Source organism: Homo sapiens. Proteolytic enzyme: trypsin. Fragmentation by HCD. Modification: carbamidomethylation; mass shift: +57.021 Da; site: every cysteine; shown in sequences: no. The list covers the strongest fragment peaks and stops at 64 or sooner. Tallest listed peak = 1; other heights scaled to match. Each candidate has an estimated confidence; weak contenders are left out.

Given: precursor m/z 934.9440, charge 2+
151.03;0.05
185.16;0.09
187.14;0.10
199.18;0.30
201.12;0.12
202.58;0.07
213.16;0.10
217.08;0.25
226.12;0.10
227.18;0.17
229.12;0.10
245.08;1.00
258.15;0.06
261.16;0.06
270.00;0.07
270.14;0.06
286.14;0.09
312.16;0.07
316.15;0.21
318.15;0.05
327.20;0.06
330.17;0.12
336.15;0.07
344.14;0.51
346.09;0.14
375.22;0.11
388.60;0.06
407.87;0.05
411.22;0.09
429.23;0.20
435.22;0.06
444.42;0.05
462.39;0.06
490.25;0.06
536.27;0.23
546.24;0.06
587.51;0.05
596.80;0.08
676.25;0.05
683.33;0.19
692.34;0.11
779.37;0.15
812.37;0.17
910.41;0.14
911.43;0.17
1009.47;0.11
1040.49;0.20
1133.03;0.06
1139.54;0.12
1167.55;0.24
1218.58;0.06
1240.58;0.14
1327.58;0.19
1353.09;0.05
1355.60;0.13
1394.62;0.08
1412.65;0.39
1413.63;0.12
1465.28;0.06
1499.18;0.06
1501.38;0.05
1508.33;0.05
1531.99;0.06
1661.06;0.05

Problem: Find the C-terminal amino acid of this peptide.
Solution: Lysine, i.e. K.

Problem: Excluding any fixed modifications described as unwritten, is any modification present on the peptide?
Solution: The answer is no.

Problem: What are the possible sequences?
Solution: DEVIGDTVEVEFTSSNK
P(correct): 0.99

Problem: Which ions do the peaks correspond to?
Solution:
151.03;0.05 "unknown"
185.16;0.09 "int VI-CO"
187.14;0.10 "unknown"
199.18;0.30 "unknown"
201.12;0.12 "int TV"
202.58;0.07 "unknown"
213.16;0.10 "int VI"
217.08;0.25 "a2"
226.12;0.10 "unknown"
227.18;0.17 "unknown"
229.12;0.10 "int EV"
245.08;1.00 "b2"
258.15;0.06 "unknown"
261.16;0.06 "y2"
270.00;0.07 "unknown"
270.14;0.06 "unknown"
286.14;0.09 "int IGD"
312.16;0.07 "int TVE-H2O"
316.15;0.21 "a3"
318.15;0.05 "int FTS-H2O"
327.20;0.06 "unknown"
330.17;0.12 "int TVE"
336.15;0.07 "int FTS"
344.14;0.51 "b3"
346.09;0.14 "unknown"
375.22;0.11 "unknown"
388.60;0.06 "unknown"
407.87;0.05 "unknown"
411.22;0.09 "unknown"
429.23;0.20 "int TVEV"
435.22;0.06 "y4"
444.42;0.05 "unknown"
462.39;0.06 "unknown"
490.25;0.06 "unknown"
536.27;0.23 "y5"
546.24;0.06 "unknown"
587.51;0.05 "unknown"
596.80;0.08 "unknown"
676.25;0.05 "unknown"
683.33;0.19 "y6"
692.34;0.11 "unknown"
779.37;0.15 "unknown"
812.37;0.17 "y7"
910.41;0.14 "unknown"
911.43;0.17 "y8"
1009.47;0.11 "unknown"
1040.49;0.20 "y9"
1133.03;0.06 "unknown"
1139.54;0.12 "y10"
1167.55;0.24 "unknown"
1218.58;0.06 "unknown"
1240.58;0.14 "unknown"
1327.58;0.19 "unknown"
1353.09;0.05 "unknown"
1355.60;0.13 "unknown"
1394.62;0.08 "y13-H2O"
1412.65;0.39 "y13"
1413.63;0.12 "unknown"
1465.28;0.06 "unknown"
1499.18;0.06 "unknown"
1501.38;0.05 "unknown"
1508.33;0.05 "unknown"
1531.99;0.06 "unknown"
1661.06;0.05 "unknown"